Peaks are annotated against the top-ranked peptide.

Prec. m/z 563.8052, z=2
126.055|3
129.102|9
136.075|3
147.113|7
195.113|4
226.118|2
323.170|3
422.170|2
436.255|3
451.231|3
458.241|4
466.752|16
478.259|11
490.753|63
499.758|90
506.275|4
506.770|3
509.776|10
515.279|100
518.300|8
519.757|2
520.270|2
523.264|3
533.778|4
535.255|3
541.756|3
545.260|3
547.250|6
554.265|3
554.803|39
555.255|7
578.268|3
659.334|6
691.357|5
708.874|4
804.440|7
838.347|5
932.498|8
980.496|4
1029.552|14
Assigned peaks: 147.113 y1, 422.170 y3, 578.268 y4, 691.357 y5, 804.440 y6, 932.498 y7, 466.752 y7(2+), 1029.552 y8, 515.279 y8(2+), 195.113 b2, 323.170 b3, 436.255 b4, 980.496 b8, 490.753 b8(2+), 129.102 y1-H2O, 458.241 y7-NH3(2+), 506.275 y8-H2O(2+), 506.770 y8-NH3(2+), 554.803 parent-H2O(2+), 226.118 internal PQ
Potential peptides:
- PPQILRC(cam)DK 0.99
PTMs: carbamidomethylation on C7
Molecular formula: C48H83N15O14S
Calculated monoisotopic mass: 1125.5965 Da
Error: -0.5 ppm
Share of listed intensity explained: 62%
Cleavages seen: 7 of 8
Stretches of unproven order: C7-D8

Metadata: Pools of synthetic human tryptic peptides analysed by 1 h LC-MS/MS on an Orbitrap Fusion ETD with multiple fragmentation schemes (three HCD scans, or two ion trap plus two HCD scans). Experimental condition: run type: standard. Fragmentation type: HCD. No biological sample was used; the peptides were synthesised.